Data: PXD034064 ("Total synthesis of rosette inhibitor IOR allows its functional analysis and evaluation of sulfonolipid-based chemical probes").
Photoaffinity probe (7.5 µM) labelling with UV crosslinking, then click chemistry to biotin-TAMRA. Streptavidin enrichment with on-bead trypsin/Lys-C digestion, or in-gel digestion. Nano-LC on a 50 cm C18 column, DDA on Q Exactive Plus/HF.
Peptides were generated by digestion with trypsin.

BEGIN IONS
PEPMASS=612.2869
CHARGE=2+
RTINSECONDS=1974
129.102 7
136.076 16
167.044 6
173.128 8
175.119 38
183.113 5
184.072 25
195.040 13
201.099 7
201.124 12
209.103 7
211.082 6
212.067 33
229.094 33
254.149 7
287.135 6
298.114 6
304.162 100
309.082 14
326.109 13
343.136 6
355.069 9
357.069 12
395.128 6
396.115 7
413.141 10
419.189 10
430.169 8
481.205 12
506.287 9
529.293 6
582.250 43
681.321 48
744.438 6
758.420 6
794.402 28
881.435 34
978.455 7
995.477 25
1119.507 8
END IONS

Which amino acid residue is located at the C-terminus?
Residue: arginine (R).

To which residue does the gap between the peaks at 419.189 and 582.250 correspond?
It works out to 163.061, which fits tyrosine (Y) (residue mass 163.063).

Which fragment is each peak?
136.076: immonium Y, 173.128: int SL-CO, 175.119: y1, 183.113: int SL-H2O, 201.099: a2, 201.124: int SL, 211.082: b2-H2O, 212.067: b2-NH3, 229.094: b2, 287.135: y2-NH3, 304.162: y2, 326.109: b3-NH3, 343.136: b3, 413.141: b4-NH3, 419.189: y3, 430.169: b4, 582.250: y4, 681.321: y5, 794.402: y6, 881.435: y7, 978.455: y8-NH3, 995.477: y8

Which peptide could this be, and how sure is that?
#1 NNNSLVYDER	0.99

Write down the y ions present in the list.
y1, y2, y3, y4, y5, y6, y7 and y8.